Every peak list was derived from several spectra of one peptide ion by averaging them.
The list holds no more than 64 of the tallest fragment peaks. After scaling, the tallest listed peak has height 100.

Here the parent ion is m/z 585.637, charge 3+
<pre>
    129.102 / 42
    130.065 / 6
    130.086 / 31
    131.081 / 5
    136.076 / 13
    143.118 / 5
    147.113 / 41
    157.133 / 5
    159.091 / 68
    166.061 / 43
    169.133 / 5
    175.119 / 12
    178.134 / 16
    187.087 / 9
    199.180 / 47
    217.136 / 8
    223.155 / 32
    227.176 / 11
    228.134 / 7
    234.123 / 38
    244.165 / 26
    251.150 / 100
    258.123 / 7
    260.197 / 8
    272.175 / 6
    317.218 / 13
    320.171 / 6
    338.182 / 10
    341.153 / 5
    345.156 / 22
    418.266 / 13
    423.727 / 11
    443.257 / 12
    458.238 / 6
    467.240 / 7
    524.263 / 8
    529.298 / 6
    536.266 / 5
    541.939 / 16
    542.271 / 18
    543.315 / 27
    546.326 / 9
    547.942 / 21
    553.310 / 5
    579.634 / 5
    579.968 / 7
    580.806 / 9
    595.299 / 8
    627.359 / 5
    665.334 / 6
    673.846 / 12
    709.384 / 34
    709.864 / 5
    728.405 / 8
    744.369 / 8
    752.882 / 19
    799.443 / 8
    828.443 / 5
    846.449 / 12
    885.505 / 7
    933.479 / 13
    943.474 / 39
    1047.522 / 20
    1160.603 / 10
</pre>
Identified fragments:
y1: 147.11
y2: 260.20
y3: 317.22
y4: 418.27
y5: 546.33
y6: 709.38
y7: 846.45
y7^2: 423.73
y8: 933.48
y8^2: 467.24
y9: 1047.52
y9^2: 524.26
y10: 1160.60
y10^2: 580.81
y11^2: 673.85
y13^2: 752.88
y14^3: 547.94
b2: 251.15
b3: 338.18
b5: 595.30
y1-H2O: 129.10
y1-NH3: 130.09
y5-NH3: 529.30
y7-H2O: 828.44
y8-H2O^2: 458.24
y11-NH3^2: 665.33
y13-NH3^2: 744.37
b3-H2O: 320.17
a2: 223.16
precursor-H2O^3: 579.63
internal LN: 228.13
internal AW: 258.12
internal SAW: 345.16
imm Y: 136.08
imm W: 159.09
precursor-H2O^3+i: 579.97
Suggested sequence: LHSAWLNSHYQTGLK - almost certain
Modifications: none | Chemical formula: C80H119N23O22 | Intensity explained: 62% | Cleavages seen: 14 of 14 | Protein: Magnesium-transporting ATPase, P-type 1 (mgtA, P0ABB8) | Protein positions: 400-414 | Organism: Escherichia coli | Order not fixed by the main ion series: none

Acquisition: The sample was sourced from Escherichia coli. Fragmentation technique: HCD.